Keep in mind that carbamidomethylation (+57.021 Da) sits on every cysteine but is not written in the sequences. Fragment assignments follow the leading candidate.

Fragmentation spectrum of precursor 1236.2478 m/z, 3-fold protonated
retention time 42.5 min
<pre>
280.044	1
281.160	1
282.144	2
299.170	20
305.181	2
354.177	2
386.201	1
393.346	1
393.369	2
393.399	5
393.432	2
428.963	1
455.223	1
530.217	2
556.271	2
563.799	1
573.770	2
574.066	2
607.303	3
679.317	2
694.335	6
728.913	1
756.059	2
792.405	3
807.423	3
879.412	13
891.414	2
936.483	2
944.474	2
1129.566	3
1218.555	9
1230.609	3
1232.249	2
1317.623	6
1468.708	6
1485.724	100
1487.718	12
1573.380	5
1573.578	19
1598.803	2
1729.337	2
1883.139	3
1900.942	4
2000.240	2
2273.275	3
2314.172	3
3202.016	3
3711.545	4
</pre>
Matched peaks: 305.18 = y3 +TGK, 607.30 = y7, 694.34 = y8 +S, 807.42 = y9 +I, 1129.57 = y12 +GHQ, 1230.61 = y13 +T, 1317.62 = y14 +S, 1485.72 = y16 +PA, 1598.80 = y17 +I, 299.17 = b3 +NAI, 386.20 = b4 +S, 1468.71 = y16-NH3, 281.16 = b3-H2O, 282.14 = b3-NH3, 455.22 = b5-H2O, 556.27 = b6-H2O, 944.47 = b10-H2O
Candidate sequences:
- NAISSTSVTTGYSSGGM[+15.9949]TSTTTIPASTGHQISGASSTGK (0.90)
PTMs: oxidation on M17
Mass error: -1.6 ppm
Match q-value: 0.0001
Precursor neutral mass: 3705.722 Da
Order not shown by the fragments: N1-I3, S5-T22, P24-A25, G28-Q30, G33-S36, T37-K39

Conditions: Taxon: Schistosoma mansoni. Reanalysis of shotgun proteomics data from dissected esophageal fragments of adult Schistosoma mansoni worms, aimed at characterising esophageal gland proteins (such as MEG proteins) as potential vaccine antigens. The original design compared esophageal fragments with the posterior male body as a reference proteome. Sample conditions: material: esophageal fragment of adult worm; time: adult, 45 days after mouse infection. Enzymatic digestion was performed using trypsin. Spectrometer: Q Exactive HF.